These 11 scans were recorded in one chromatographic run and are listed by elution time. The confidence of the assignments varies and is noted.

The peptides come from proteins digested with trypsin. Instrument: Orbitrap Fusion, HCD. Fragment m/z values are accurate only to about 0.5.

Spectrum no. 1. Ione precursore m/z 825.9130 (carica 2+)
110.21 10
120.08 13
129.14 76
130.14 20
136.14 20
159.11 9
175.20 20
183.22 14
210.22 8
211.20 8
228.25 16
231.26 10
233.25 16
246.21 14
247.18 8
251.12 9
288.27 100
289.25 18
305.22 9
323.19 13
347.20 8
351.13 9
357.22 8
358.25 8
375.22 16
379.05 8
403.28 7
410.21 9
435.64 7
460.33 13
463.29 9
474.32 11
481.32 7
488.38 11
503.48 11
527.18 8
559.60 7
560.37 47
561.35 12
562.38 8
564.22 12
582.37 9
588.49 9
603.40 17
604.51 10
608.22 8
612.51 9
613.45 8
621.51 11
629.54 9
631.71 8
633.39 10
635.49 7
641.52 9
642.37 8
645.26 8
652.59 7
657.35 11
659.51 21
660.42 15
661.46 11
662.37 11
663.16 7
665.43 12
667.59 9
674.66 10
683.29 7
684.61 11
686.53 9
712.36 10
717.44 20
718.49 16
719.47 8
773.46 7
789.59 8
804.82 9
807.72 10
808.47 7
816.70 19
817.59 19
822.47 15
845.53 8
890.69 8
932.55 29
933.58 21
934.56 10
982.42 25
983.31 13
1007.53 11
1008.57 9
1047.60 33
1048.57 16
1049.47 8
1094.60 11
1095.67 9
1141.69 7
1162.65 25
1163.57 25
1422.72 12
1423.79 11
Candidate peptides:
  KVFLDDSQNEADIR with an M+1 precursor, probability 0.99
Formula: C70H112N20O26; Explained intensity: 32%
Peaks accounted for:
mz,ion
120.08,imm F
175.20,y1
210.22,b2-H2O
228.25,b2
288.27,y2
357.22,b3-H2O
375.22,b3
403.28,y3
460.33,a4
474.32,y4
488.38,b4
603.40,y5 or b5
717.44,y6
718.49,b6
719.47,b6 isotope
816.70,parent-H2O^2
845.53,y7
932.55,y8
1047.60,y9
1048.57,y9 isotope
1162.65,y10
1422.72,y12
1423.79,y12 isotope

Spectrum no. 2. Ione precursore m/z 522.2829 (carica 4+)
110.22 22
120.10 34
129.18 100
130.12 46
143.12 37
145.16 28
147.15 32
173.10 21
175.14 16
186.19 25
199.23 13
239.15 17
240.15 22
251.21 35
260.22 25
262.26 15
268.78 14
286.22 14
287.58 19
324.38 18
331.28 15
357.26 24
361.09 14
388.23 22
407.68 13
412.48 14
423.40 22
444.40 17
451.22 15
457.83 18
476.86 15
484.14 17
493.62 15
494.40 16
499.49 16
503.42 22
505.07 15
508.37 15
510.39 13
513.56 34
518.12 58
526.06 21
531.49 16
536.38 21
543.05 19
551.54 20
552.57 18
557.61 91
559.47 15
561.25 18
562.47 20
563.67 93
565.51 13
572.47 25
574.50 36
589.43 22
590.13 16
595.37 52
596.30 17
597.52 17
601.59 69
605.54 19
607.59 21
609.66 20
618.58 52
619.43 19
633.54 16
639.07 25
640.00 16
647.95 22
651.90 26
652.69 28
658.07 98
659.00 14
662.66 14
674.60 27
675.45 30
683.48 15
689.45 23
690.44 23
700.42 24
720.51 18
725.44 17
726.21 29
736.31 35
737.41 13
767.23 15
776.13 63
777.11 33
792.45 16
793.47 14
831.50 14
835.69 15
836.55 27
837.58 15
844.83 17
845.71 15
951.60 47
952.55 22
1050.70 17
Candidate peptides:
  N(+0.98)GIIHTTIGKVDFDADKLK, probability 0.95
Formula: C93H152N24O30; Explained intensity: 36%
Peaks accounted for:
mz,ion
110.22,imm H
120.10,imm F
129.18,y1-H2O
145.16,a2
147.15,y1
173.10,b2
260.22,y2
268.78,b5^2
286.22,b3
503.42,y4
526.06,y9^2
536.38,b5
563.67,y15^3
574.50,y5
590.13,y10^2
618.58,y11^2
658.07,y18^3
689.45,y6
725.44,y13^2
776.13,y14^2
792.45,b15^2
836.55,y7
837.58,y7 isotope
844.83,y15^2
951.60,y8
952.55,y8 isotope
1050.70,y9

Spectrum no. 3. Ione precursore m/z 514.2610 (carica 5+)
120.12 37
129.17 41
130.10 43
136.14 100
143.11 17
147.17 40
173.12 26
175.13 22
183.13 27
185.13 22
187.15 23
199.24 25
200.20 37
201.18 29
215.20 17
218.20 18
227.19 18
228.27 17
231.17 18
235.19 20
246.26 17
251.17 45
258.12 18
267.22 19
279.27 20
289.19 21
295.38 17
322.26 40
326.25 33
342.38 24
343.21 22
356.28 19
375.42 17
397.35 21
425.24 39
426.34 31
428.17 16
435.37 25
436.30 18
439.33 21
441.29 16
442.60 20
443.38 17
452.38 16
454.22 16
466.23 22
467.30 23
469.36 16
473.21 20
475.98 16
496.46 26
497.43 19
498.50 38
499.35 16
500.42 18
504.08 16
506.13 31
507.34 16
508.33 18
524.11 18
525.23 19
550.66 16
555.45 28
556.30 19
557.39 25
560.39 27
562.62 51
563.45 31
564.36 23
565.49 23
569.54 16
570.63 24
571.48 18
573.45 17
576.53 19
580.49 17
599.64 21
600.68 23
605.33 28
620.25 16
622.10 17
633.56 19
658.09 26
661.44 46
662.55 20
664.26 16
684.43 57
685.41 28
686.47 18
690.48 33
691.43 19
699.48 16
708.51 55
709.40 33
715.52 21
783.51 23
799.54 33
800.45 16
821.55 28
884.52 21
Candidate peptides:
  LHALESGIQVDYVQETVEEHAAK with an M+1 precursor, probability 0.95
Formula: C112H176N30O39; Explained intensity: 30%
Peaks accounted for:
mz,ion
129.17,y1-H2O
136.14,imm Y
147.17,y1
200.20,y2-H2O
218.20,y2
251.17,b2
289.19,y3
322.26,b3
326.25,b6^2
426.34,y4
435.37,b4
555.45,y5
684.43,y6
685.41,y6 isotope
690.48,b7-H2O
691.43,b7-H2O isotope
708.51,b7
709.40,b7 isotope
783.51,y7
821.55,b8
884.52,y8

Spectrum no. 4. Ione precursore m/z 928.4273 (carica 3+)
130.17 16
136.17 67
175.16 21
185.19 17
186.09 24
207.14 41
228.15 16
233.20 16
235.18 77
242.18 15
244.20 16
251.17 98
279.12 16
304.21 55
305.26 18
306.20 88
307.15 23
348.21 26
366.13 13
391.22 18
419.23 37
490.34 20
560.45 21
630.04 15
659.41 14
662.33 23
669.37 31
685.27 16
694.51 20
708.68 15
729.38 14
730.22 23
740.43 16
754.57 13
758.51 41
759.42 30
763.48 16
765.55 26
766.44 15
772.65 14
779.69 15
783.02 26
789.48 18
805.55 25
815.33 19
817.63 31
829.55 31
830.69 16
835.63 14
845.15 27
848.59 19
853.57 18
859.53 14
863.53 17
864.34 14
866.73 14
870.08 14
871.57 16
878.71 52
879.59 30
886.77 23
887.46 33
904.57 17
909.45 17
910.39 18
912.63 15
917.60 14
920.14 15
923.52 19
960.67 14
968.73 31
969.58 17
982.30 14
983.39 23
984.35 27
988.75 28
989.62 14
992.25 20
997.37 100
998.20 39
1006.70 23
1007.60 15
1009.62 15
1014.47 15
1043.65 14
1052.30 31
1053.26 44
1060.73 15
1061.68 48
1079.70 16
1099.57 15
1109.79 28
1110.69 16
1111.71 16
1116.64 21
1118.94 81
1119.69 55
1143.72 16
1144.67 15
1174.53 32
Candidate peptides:
  AYALQDQGYDTVEANHQLGFAADER with an M+1 precursor, probability 0.30
  AYALQDQGYDTVEAN(+0.98)HQLGFAADER, probability 0.25
  AYALQDQGYDTVEANHQ(+0.98)LGFAADER, probability 0.20
  AYALQDQ(+0.98)GYDTVEANHQLGFAADER, probability 0.05
  none of these, probability 0.20
Peaks accounted for (best match):
mz,ion
136.17,imm Y
175.16,y1
207.14,a2
235.18,b2
304.21,y2
306.20,b3
419.23,y3 or b4
490.34,y4
662.33,b6
729.38,y13^2
754.57,b14-H2O^2
763.48,b14^2
829.55,y15^2
968.73,y17^2
997.37,y18^2
1009.62,b18^2
1118.94,y20^2
1143.72,y10

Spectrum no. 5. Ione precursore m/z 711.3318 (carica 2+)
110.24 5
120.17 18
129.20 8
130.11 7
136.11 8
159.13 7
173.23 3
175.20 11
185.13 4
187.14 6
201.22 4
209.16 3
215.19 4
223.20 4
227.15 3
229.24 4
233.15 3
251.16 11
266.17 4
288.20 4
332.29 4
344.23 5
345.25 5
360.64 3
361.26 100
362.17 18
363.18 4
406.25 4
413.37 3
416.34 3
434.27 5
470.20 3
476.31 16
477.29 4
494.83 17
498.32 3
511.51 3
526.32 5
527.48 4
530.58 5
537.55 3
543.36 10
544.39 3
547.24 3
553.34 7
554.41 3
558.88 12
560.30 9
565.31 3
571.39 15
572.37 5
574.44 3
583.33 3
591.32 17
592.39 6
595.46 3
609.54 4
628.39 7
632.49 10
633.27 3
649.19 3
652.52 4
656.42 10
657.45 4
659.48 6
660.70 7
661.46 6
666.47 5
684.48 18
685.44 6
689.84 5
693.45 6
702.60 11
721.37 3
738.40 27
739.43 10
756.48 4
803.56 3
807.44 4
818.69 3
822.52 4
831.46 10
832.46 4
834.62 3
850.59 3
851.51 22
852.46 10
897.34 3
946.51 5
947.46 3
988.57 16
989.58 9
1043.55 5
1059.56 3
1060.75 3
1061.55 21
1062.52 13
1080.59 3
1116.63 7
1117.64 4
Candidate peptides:
  TGFGAHLFN(+0.98)DWR, probability 0.99
Formula: C66H88N18O18; Explained intensity: 67%
Peaks accounted for:
mz,ion
110.24,imm H
120.17,imm F
175.20,y1
288.20,b3-H2O
344.23,y2-NH3
361.26,y2
362.17,y2 isotope
406.25,a5
434.27,b5
476.31,y3
477.29,y3 isotope
494.83,y7^2
543.36,a6
553.34,b6-H2O
558.88,y9^2
571.39,b6
572.37,b6 isotope
591.32,y4
592.39,y4 isotope
632.49,y10^2
656.42,a7
666.47,b7-H2O
684.48,b7
685.44,b7 isotope
702.60,parent-H2O^2
721.37,y5-NH3
738.40,y5
739.43,y5 isotope
831.46,b8
832.46,b8 isotope
851.51,y6
852.46,y6 isotope
946.51,b9
947.46,b9 isotope
988.57,y7
989.58,y7 isotope
1043.55,b10-H2O
1059.56,y8
1061.55,b10
1062.52,b10 isotope
1116.63,y9
1117.64,y9 isotope

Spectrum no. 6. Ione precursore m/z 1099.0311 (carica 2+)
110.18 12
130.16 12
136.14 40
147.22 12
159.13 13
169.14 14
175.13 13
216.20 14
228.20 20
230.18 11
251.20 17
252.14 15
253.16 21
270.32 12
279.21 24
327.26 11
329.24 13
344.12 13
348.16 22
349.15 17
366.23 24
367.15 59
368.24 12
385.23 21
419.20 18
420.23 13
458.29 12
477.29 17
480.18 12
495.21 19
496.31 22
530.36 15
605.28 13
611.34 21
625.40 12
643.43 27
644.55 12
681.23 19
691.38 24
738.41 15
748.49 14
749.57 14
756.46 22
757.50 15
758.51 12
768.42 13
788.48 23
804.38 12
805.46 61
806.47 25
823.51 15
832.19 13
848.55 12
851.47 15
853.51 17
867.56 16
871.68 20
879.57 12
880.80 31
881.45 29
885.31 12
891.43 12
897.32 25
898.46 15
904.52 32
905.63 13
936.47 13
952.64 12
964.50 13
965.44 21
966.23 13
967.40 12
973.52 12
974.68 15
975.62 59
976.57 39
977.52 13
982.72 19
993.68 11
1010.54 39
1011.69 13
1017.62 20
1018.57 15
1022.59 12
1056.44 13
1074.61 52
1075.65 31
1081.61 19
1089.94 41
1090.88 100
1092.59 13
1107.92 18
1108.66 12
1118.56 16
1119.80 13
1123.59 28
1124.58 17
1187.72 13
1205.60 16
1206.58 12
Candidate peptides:
  HNN(+0.98)QGESELIVGNLTLNMGR, probability 0.50
  HN(+0.98)NQGESELIVGNLTLNMGR, probability 0.30
  HNNQ(+0.98)GESELIVGNLTLNMGR, probability 0.15
Positional isomers that this scan does not fully resolve.
Peaks accounted for (best match):
mz,ion
175.13,y1
252.14,b2
367.15,b3
368.24,b3 isotope
477.29,y4
495.21,b4
681.23,b6
691.38,y6
768.42,b7
804.38,y7
823.51,y15^2
897.32,b8
898.46,b8 isotope
973.52,y18^2
975.62,y9
976.57,y9 isotope
1010.54,b9
1011.69,b9 isotope
1074.61,y10
1075.65,y10 isotope
1089.94,parent-H2O^2
1090.88,parent-NH3^2
1123.59,b10
1124.58,b10 isotope
1187.72,y11
1205.60,b11-NH3
1206.58,b11-NH3 isotope

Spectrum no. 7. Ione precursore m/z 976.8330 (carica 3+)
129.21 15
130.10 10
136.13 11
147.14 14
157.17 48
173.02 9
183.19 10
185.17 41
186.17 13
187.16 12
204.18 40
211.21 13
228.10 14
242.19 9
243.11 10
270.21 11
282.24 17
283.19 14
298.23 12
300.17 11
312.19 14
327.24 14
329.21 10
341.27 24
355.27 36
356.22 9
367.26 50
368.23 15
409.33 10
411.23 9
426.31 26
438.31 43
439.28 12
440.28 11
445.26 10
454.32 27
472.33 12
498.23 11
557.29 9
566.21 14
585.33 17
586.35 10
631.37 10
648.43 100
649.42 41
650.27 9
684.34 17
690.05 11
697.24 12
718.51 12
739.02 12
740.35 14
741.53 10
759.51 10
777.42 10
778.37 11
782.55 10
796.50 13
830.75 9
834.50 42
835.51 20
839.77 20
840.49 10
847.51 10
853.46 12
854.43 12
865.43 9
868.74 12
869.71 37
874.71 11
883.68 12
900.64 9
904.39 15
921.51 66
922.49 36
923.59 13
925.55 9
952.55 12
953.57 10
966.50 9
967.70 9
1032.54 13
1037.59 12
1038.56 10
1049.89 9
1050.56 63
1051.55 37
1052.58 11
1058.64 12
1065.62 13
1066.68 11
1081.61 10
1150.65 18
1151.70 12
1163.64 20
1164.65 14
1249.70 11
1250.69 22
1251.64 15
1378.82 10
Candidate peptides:
  AIIGVMVESHLVEGNQSLESGEPLAYGK with an M+1 precursor, probability 0.55
  AIIGVMVESHLVEGN(+0.98)QSLESGEPLAYGK, probability 0.20
  AIIGVMVESHLVEGNQ(+0.98)SLESGEPLAYGK, probability 0.10
Peaks accounted for (best match):
mz,ion
136.13,imm Y
147.14,y1
157.17,a2
185.17,b2
204.18,y2
270.21,a3
298.23,b3
327.24,a4
355.27,b4
356.22,b4 isotope
367.26,y3
368.23,y3 isotope
426.31,a5
438.31,y4
439.28,y4 isotope
454.32,b5
585.33,b6
631.37,y6-NH3
648.43,y6
649.42,y6 isotope
690.05,b13^2 or y13^2
718.51,b14^2
777.42,y7
834.50,y8
835.51,y8 isotope
839.77,b16^2 or y16^2
921.51,y9
922.49,y9 isotope
1032.54,y10-H2O
1037.59,b10
1038.56,b10 isotope
1050.56,y10
1051.55,y10 isotope
1150.65,b11
1151.70,b11 isotope
1163.64,y11
1164.65,y11 isotope
1249.70,b12
1250.69,y12
1251.64,y12 isotope
1378.82,b13 or y13

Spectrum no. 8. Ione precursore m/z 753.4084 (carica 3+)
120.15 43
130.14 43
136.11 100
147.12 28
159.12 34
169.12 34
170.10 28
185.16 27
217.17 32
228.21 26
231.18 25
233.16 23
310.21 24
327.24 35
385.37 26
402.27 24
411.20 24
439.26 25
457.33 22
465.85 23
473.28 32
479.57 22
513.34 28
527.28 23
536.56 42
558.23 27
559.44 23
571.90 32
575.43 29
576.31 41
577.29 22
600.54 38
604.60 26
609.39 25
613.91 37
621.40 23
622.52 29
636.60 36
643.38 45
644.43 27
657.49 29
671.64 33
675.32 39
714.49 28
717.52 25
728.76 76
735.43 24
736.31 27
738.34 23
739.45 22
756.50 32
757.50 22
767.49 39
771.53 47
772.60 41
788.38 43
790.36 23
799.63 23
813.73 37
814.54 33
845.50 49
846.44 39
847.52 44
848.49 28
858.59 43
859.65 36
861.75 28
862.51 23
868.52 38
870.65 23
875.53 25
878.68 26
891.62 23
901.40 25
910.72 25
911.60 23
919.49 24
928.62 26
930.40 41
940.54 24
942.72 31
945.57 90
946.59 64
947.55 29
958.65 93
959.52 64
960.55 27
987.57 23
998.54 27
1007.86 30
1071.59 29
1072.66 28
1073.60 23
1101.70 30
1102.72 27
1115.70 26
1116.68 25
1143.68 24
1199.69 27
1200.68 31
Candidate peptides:
  RLMEEEGILAGISSGAAVAAALK with an M+1 precursor, probability 0.80
  none of these, probability 0.20
Peaks accounted for:
mz,ion
147.12,y1
402.27,y4
473.28,y5 or y11^2
513.34,b4-NH3
536.56,b9^2
571.90,b10^2
600.54,b11^2
643.38,y7
714.49,y8
771.53,y9
788.38,b6
845.50,b7
858.59,y10
928.62,b19^2
940.54,b8-H2O
945.57,y11
946.59,y11 isotope
958.65,b8
959.52,b8 isotope
1071.59,b9
1115.70,y13
1199.69,b11

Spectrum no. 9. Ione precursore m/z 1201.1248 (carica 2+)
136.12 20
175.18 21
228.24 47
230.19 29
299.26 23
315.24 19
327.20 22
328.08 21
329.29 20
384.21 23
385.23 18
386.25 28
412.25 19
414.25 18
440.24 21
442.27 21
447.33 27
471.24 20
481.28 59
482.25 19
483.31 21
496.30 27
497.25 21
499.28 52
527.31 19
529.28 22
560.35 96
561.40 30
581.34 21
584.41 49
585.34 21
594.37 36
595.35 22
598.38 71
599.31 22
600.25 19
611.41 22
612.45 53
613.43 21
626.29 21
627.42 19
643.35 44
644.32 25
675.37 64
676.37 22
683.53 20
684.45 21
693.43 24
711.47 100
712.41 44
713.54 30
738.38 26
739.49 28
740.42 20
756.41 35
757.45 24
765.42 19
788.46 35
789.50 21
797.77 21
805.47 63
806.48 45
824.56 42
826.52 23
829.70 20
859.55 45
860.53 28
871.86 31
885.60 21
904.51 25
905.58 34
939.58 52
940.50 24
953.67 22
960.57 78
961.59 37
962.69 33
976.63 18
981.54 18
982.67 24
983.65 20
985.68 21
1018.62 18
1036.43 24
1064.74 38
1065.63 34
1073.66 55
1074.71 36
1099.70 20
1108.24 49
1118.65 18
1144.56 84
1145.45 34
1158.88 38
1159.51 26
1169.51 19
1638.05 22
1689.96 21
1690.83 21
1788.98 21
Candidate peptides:
  LPSGGSIVIDSTEALTAIDINSAR with an M+1 precursor, probability 0.45
  none of these, probability 0.55
Peaks accounted for:
mz,ion
175.18,y1
228.24,y2-H2O
315.24,y3-H2O
327.20,a4
384.21,a5
412.25,b5
447.33,y4
471.24,a6
481.28,b6-H2O
482.25,b6-H2O isotope
499.28,b6
560.35,y5
561.40,y5 isotope
584.41,a7
594.37,b7-H2O
612.45,b7
613.43,b7 isotope
675.37,y6
676.37,y6 isotope
683.53,a8
693.43,b8-H2O
711.47,b8
712.41,b8 isotope
788.46,y7
789.50,y7 isotope
824.56,b9
859.55,y8
860.53,y8 isotope
939.58,b10
940.50,b10 isotope
960.57,y9
961.59,y9 isotope
1073.66,y10
1074.71,y10 isotope
1099.70,a12
1144.56,y11 or y23^2
1689.96,y16
1690.83,y16 isotope
1788.98,y17

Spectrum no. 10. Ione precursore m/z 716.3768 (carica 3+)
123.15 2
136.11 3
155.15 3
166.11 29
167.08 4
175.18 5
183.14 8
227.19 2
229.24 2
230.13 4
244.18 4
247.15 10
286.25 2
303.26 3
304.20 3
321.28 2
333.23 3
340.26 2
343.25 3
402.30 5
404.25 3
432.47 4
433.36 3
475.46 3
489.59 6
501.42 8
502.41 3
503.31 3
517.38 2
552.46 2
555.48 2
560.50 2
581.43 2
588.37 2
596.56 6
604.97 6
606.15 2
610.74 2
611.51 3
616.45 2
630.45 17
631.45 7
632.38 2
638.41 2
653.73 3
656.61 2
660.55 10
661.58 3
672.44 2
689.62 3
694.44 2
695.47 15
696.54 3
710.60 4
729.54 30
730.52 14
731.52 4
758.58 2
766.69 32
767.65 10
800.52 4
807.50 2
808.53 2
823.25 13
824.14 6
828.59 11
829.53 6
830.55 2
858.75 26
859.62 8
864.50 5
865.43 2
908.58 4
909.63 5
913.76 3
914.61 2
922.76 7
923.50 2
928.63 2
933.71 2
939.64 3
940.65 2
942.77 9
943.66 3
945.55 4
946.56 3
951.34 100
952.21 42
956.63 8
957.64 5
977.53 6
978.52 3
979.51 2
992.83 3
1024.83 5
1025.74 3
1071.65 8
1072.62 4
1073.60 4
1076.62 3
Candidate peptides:
  VM(+15.99)GQALPELVDQVVEVVQR, carrying a sodium ion in place of a proton (+21.982 Da) at an undetermined site, probability 0.90
Peaks accounted for:
mz,ion
175.18,y1
247.15,b2
303.26,y2
304.20,b3
402.30,y3
501.42,y4
502.41,y4 isotope
616.45,b6
630.45,y5
631.45,y5 isotope
660.55,b12^2
695.47,b7-H2O
696.54,b7-H2O isotope
729.54,y6
730.52,y6 isotope
766.69,y13^2
823.25,y14^2
828.59,y7
829.53,y7 isotope
858.75,y15^2
864.50,b8
865.43,b8 isotope
939.64,y8-NH3
951.34,y17^2
956.63,y8
957.64,y8 isotope
977.53,b9
978.52,b9 isotope
1071.65,y9
1072.62,y9 isotope
1076.62,b10

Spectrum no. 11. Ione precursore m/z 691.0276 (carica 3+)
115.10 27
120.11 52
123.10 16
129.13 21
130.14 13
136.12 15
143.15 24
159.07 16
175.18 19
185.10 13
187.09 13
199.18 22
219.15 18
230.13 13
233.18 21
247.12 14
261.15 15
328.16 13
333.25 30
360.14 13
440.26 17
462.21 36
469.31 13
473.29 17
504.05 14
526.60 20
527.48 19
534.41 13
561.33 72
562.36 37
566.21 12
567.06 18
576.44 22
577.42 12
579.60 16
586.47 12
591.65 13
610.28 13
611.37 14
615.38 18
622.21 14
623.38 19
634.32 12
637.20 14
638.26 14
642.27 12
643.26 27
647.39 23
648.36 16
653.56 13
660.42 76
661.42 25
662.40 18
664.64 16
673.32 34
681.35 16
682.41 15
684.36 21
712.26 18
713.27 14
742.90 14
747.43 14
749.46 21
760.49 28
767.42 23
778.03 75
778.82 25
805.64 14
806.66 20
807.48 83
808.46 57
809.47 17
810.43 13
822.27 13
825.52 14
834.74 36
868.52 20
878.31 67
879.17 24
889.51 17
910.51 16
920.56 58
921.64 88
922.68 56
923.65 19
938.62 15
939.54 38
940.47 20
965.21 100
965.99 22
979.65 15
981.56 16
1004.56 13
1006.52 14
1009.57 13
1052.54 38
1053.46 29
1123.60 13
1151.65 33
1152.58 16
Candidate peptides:
  AASSSIGDVELVIFVVEGTR, carrying a sodium ion in place of a proton (+21.982 Da) at an undetermined site, probability 0.90
Peaks accounted for:
mz,ion
115.10,a2
120.11,imm F
143.15,b2
175.18,y1
230.13,b3
333.25,y3
462.21,y4
561.33,y5
567.06,y10^2
576.44,b12^2
660.42,y6
661.42,y6 isotope
749.46,y13^2
778.03,y14^2
805.64,b16^2
807.48,y7
834.74,y15^2
878.31,y16^2
920.56,y8
921.64,y17^2
939.54,b10
940.47,b10 isotope
965.21,y18^2
1052.54,b11
1053.46,b11 isotope
1151.65,b12
1152.58,b12 isotope